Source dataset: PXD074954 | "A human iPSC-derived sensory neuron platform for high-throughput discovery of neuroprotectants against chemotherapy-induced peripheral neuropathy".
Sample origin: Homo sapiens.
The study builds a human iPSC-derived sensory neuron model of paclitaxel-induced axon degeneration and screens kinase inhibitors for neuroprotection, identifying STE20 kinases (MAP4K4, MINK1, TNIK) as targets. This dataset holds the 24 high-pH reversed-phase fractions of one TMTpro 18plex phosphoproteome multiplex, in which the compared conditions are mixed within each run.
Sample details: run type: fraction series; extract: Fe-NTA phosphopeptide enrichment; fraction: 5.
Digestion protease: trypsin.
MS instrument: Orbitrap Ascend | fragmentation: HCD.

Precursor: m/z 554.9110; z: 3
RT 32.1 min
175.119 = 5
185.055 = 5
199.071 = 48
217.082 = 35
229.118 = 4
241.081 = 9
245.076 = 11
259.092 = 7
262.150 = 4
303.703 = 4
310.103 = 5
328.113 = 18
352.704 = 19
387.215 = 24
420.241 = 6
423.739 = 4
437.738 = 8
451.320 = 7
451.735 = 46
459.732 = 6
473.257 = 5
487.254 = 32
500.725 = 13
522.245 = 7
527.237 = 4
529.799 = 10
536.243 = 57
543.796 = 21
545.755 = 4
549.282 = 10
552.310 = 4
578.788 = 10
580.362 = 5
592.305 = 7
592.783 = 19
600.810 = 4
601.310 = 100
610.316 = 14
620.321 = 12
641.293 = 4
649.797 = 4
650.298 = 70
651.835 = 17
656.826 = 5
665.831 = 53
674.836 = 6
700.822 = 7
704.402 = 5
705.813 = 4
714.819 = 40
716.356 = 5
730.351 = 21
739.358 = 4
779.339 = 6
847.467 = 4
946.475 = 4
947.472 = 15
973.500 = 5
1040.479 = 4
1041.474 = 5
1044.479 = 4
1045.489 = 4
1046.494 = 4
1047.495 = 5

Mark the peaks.
- b4, 704.402
- b4^2+, 352.704
- b6^2+ +S(+79.97)E, 500.725
- b7^2+ +A, 536.243
- b8^2+ +L, 592.783
- b9^2+ +D, 650.298
- b10^2+ +E, 714.819
- b11^2+ +E, 779.339
- y2-H2O, 217.082
- b5-H3PO4^2+, 387.215
- b6-H3PO4^2+, 451.735
- b7-H3PO4, 973.500
- b7-H3PO4^2+, 487.254
- b7-H2O^2+, 527.237
- b8-H3PO4^2+, 543.796
- b9-H3PO4^2+, 601.310
- b9-H2O^2+, 641.293
- b10-H3PO4^2+, 665.831
- b10-H2O^2+, 705.813
- b11-H3PO4^2+, 730.351
- LD internal, 229.118
- EE-H2O internal, 241.081
- DE internal, 245.076
- EE internal, 259.092

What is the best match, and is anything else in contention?
(+304.21)-ARGDS(+79.97)EALDEES
Match confidence: 99%
Also possible: none found

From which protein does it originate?
Hepatoma-derived growth factor-related protein 2 (HDGFL2, Q7Z4V5), residues 660 to 671.